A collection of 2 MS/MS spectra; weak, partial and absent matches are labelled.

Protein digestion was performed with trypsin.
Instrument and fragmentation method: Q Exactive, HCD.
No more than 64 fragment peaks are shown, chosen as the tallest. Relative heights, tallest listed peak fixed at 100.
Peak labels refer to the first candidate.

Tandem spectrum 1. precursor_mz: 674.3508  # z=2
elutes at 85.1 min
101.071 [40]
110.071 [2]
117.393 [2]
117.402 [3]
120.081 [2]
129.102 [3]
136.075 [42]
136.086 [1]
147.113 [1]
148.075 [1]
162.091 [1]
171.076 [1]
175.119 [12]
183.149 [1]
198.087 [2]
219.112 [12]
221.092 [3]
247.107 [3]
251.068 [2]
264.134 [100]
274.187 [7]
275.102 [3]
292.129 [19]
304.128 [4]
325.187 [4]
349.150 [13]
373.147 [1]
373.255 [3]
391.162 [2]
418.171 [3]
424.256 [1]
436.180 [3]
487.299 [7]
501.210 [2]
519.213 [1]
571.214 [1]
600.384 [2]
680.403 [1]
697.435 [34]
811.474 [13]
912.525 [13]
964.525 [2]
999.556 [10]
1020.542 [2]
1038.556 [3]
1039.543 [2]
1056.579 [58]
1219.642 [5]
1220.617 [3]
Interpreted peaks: y1 +R = 175.119; y2 +V = 274.187; y3 +V = 373.255; y4 +N = 487.299; y5 +I = 600.384; y6 +P = 697.435; y7 +N = 811.474; y8 +T = 912.525; y9 +S = 999.556; y10 +G = 1056.579; y11 +Y = 1219.642; b2 +[Carbamidomethyl]-AY = 292.129; b3 +G = 349.150; b4 +S = 436.180; y6-NH3 = 680.403; y10-NH3 = 1039.543; b4-H2O = 418.171; a1 = 101.071; a2 = 264.134; internal YG = 221.092; internal NPI = 325.187; internal PINV = 424.256; immonium Y = 136.075
Suggested sequence: [Carbamidomethyl]-AYGSTNPINVVR
Probability correct: 75%

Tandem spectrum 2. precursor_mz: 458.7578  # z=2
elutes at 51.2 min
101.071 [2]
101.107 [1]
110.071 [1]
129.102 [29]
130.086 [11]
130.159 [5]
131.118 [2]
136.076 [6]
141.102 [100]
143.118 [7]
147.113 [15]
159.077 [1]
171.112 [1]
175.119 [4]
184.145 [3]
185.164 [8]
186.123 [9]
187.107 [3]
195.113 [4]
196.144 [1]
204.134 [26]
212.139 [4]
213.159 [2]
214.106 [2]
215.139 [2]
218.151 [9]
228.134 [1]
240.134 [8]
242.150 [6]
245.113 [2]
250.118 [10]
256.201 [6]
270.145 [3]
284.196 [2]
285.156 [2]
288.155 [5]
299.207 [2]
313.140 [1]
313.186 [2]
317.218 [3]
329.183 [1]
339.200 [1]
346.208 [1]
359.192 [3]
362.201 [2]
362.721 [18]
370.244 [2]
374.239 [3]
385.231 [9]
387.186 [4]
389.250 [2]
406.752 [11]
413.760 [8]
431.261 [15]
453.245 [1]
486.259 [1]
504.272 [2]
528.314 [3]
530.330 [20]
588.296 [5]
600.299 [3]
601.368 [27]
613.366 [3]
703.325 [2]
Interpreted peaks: y1 +K = 147.113; y2 +A = 218.151; y3 +V = 317.218; y4 +N = 431.261; y5 +V = 530.330; b3 +[Carbamidomethyl]-SEL = 387.186; b4 +V = 486.259; b5 +N = 600.299; y1-H2O = 129.102; y1-NH3 = 130.086; y3-H2O = 299.207; a3 = 359.192; immonium K = 101.107
Suggested sequence: [Carbamidomethyl]-SELVNVAK
Probability correct: 70%